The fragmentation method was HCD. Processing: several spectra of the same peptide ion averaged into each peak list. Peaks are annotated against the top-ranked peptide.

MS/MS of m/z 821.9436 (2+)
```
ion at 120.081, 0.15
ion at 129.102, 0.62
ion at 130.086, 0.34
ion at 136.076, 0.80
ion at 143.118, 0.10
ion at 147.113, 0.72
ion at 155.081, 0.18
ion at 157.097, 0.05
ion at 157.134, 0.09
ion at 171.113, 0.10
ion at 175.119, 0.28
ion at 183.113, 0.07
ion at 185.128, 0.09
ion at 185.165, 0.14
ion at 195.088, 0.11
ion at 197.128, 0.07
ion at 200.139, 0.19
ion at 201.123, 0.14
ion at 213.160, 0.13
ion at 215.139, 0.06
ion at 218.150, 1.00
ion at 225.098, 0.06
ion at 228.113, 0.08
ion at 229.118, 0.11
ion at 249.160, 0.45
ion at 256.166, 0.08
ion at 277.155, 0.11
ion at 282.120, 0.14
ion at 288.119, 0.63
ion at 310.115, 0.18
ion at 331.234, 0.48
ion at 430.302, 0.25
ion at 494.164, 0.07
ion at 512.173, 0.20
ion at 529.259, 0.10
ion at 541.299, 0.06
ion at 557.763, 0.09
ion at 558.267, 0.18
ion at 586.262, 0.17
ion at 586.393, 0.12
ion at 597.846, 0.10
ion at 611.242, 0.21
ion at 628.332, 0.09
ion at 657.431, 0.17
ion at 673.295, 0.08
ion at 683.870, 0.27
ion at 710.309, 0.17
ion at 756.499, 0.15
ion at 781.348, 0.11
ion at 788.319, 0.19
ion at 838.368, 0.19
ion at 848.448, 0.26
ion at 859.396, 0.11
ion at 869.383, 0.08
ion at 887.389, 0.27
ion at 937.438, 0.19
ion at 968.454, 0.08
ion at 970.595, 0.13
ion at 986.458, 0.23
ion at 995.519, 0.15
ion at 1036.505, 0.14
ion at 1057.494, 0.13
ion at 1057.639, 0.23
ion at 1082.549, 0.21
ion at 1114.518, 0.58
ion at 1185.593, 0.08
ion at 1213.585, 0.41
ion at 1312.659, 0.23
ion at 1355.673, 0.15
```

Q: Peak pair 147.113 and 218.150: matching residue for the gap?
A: Here the gap is 71.037, a match for alanine (A) with its residue mass of 71.037.

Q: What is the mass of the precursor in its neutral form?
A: Mass (neutral) 1641.873 Da, computed as (m/z − 1.00728) × 2.

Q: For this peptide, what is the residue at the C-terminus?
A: K (lysine).

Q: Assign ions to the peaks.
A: 218.150 [y(2)], 136.076 [imm. Y], 147.113 [y(1)], 129.102 [y(1)-H2O], 1114.518 [b(11)], 331.234 [y(3)], 249.160 [a(2)], 1213.585 [b(12)], 130.086 [y(1)-NH3], 683.870 [y(14)++], 887.389 [b(8)], 430.302 [y(4)], 986.458 [b(9)], 1312.659 [b(13)], 200.139 [y(2)-H2O], 788.319 [b(7)], 310.115 [internal N[+0.9840]GH], 558.267 [a(5)], 586.262 [b(5)], 657.431 [y(7)], 756.499 [y(8)], 282.120 [internal GHS], 185.165 [internal VI-CO], 201.123 [y(2)-NH3], 970.595 [y(10)], 213.160 [internal VI], 1057.494 [b(10)], 586.393 [y(6)], 229.118 [internal LN[+0.9840]], 859.396 [a(8)], 277.155 [b(2)], 195.088 [internal GH], 171.113 [internal VA], 143.118 [internal VA-CO], 597.846 [y(12)++], 157.134 [internal IA-CO], 557.763 [b(11)++], 185.128 [internal IA], 1185.593 [a(12)], 256.166 [internal GVV], 673.295 [b(6)], 869.383 [b(8)-H2O], 968.454 [b(9)-H2O], 225.098 [internal HS], 157.097 [internal GV]

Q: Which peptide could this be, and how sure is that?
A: YLN[+0.9840]GHSDVVAGVVIAK (prob. 99%)

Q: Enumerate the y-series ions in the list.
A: y1, y2, y3, y4, y6, y7, y8, y10, y12 and y14.

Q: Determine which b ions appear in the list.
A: b2, b5, b6, b7, b8, b9, b10, b11, b12 and b13.

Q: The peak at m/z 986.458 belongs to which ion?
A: The annotation at m/z 986.458 is b(9), which stands for the first 9 residues (YLNGHSDVV), charge 1+.

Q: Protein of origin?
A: Cystathionine gamma-synthase (metB, P00935), residues 199 to 214.